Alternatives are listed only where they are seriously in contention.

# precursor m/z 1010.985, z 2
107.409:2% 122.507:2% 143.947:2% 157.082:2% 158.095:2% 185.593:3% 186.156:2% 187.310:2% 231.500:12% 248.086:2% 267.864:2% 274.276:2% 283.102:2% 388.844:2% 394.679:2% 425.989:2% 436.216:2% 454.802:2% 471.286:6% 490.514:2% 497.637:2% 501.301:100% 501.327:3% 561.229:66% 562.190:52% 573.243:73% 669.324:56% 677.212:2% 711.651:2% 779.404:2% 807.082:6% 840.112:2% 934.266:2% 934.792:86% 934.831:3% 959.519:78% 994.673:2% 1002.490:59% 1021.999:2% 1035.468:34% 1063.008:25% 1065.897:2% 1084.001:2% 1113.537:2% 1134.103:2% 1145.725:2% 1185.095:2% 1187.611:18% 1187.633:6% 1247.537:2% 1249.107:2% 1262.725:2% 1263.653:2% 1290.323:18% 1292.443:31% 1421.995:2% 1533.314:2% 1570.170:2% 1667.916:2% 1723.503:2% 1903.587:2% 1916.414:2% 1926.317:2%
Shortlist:
- AEC[+57.0215]SLC[+57.0215]IQTQDTLPASVK | 60%
Measured neutral mass: 2019.955 Da
Peak labels: y5+ (501.30), b5+ (561.23), prec-NH3++ (1002.49), y11+ (1187.63)

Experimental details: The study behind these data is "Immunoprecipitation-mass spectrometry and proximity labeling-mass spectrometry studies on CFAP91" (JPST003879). The biological material was derived from Mus musculus. The proteins underwent trypsin digestion.